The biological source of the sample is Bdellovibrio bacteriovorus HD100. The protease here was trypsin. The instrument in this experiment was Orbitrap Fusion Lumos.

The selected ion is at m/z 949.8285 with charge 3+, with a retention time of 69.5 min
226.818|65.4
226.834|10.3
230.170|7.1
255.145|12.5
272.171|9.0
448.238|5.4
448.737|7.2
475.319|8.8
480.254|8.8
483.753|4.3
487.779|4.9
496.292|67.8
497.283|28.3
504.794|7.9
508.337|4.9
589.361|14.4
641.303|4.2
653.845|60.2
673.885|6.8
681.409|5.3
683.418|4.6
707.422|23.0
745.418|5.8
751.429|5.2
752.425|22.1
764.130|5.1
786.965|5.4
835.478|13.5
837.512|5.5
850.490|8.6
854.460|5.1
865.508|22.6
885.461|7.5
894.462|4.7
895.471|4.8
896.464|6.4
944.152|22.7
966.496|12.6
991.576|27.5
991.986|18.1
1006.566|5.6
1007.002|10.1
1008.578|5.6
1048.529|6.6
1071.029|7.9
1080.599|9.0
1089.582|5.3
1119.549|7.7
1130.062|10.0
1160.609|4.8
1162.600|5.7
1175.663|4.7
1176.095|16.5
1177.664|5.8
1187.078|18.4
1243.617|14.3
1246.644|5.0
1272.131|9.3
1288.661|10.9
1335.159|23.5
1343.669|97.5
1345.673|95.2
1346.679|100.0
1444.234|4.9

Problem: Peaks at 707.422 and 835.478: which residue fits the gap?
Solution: That is a gap of 128.056, so it matches glutamine (Q) (residue mass 128.059).

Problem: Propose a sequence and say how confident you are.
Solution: [TMTpro]-GLNYISQAQFDEADRQPLPGAPR - 99%

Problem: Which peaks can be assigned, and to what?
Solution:
mz,ion
255.15,y2-NH3
272.17,y2
475.32,b2
480.25,y5-NH3
487.78,y9-NH3(2+)
496.29,y9(2+)
497.28,y5
589.36,b3
653.85,y12(2+)
707.42,y7
752.43,b4
835.48,y8
837.51,a5
865.51,b5
944.15,parent-NH3(3+)
991.58,y9
991.99,y18(2+)
1007.00,b15(2+)
1048.53,y19(2+)
1071.03,b16(2+)
1080.60,b7
1089.58,y10-NH3
1119.55,b17(2+)
1130.06,y20(2+)
1160.61,y11-NH3
1176.10,b18(2+)
1187.08,y21(2+)
1243.62,y22(2+)
1288.66,b21(2+)

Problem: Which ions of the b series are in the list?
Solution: b2, b3, b4, b5, b7, b15, b16, b17, b18 and b21.

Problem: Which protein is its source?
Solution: Penicillin-binding protein 1B (mrcB, Q6MI27), residues 367 to 389.